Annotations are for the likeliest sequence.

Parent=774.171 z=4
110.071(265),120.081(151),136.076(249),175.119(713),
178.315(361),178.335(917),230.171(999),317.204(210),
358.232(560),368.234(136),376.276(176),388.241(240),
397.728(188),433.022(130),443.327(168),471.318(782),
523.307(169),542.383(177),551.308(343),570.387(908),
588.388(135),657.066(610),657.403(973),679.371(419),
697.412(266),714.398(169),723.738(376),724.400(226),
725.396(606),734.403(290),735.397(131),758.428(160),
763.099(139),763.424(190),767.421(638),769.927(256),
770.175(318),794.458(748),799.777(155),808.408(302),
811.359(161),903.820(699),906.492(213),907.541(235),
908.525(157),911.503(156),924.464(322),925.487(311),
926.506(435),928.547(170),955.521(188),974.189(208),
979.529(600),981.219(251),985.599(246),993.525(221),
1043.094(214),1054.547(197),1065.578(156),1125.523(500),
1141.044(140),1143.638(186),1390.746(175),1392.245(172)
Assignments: imm Y (136.076); y1 (175.119); cleaved tag (230.171); b1 (317.204); y3-NH3 (368.234); b2 (388.241); y7^2 (397.728); a3 (523.307); b3 (551.308); y13^3 (657.066); y13^3 isotope (657.403); b4 (679.371); y6 (697.412); b13^3 (723.738); b14^3 (767.421); precursor-NH3^4 (769.927); precursor-NH3^4 isotope (770.175); y7 (794.458); b15^3 (799.777); b5 (808.408); b18^3 (903.820); y8 (925.487); y20^3 (926.506); y12^2 (928.547); y9 (1054.547); b8 (1125.523); y16^2 (1143.638)
Rank 1: [+229.1629]-SAYQEAMDISK[+229.1629]K[+229.1629]EMPPTNPIR
How sure: 0.99
Not ruled out: none in contention
Mods: a TMT 6/10/11-plex tag on the N-terminus, a TMT 6/10/11-plex tag on K11 and a TMT 6/10/11-plex tag on K12 | Monoisotopic mass: 3092.6607 Da | Cleavages seen: 13 of 20 | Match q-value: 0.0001 | Species: Homo sapiens | Observed mass: 3092.655 Da

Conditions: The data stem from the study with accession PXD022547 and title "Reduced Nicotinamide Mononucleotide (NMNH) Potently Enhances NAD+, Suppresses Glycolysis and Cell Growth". The sample originates from Homo sapiens. Conditions of this sample: material: cultured cells. Proteins were proteolysed with trypsin. Instrument = Orbitrap Fusion Lumos; fragmentation = HCD.